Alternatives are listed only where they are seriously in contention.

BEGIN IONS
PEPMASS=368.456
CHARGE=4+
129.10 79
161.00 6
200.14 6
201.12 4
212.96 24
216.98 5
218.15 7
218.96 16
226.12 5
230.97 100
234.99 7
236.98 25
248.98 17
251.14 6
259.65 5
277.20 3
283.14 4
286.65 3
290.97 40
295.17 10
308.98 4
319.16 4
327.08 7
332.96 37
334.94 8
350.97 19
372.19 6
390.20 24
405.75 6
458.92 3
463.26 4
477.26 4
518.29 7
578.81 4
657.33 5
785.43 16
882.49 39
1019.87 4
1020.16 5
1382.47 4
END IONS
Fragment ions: [(200.14, "y2-H2O+"), (201.12, "y2-NH3+"), (218.15, "y2+"), (251.14, "y5-NH3++"), (259.65, "y5++"), (286.65, "y6-NH3++"), (295.17, "y6++"), (372.19, "y4-H2O+"), (390.20, "y4+"), (477.26, "b9++"), (518.29, "y5+")]
Sequence: PKRKAEGDAKGDKA, probability 0.90
Chemical formula: C61H107N21O21; Theoretical neutral mass: 1469.7950 Da; Matched intensity: 14%; Bonds covered: 4 of 13; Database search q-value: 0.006; Source protein: Non-histone chromosomal protein HMG-17 (HMGN2, P05204); Position in protein: 2-15

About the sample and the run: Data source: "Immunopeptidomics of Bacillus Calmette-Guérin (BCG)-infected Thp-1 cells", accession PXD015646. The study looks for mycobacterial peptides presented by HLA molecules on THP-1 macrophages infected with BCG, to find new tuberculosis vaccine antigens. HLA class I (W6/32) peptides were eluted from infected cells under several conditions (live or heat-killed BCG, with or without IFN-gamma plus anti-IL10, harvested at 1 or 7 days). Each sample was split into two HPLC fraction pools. These are peptides measured without any protease digest. Mass spectrometer: Orbitrap Fusion Lumos.